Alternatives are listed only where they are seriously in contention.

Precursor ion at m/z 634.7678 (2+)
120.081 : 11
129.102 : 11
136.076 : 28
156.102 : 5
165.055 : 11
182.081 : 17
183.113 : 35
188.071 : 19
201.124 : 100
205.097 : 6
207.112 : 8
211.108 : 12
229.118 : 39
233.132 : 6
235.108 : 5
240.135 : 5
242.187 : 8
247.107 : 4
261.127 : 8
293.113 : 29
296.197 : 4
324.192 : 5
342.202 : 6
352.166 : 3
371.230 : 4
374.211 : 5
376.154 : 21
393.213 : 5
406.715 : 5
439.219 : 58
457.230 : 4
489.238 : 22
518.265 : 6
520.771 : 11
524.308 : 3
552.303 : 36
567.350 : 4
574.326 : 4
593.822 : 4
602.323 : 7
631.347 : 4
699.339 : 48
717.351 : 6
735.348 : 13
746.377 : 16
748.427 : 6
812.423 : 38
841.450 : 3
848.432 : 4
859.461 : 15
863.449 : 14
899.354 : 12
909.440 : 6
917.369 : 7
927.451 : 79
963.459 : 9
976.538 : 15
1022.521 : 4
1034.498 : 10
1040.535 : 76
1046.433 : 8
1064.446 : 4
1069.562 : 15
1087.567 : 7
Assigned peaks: F immonium 120.081, y1+ 205.097, y2+ 352.166, b8-H2O+ 899.354, b8+ 917.369, b9-H2O+ 1046.433, b9+ 1064.446
Peptide matches:
* HTM[+15.9949]TDDVTFW | 60%
Neutral mass: 1267.521 Da
Apparently also in the isolation window: EVIDLM[+15.9949]IKEY [z=2] - y1+ 182.081, b2+ 229.118, b3+ 342.202, y3+ 439.219, b4+ 457.230, y4+ 552.303, y5+ 699.339, b6+ 717.351, y6+ 812.423, y7+ 927.451, y8+ 1040.535, b9+ 1087.567

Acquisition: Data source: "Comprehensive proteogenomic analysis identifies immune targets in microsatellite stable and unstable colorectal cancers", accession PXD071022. The sample material stems from Homo sapiens. The peptides were not produced by a protease digestion step. Run on Orbitrap Ascend.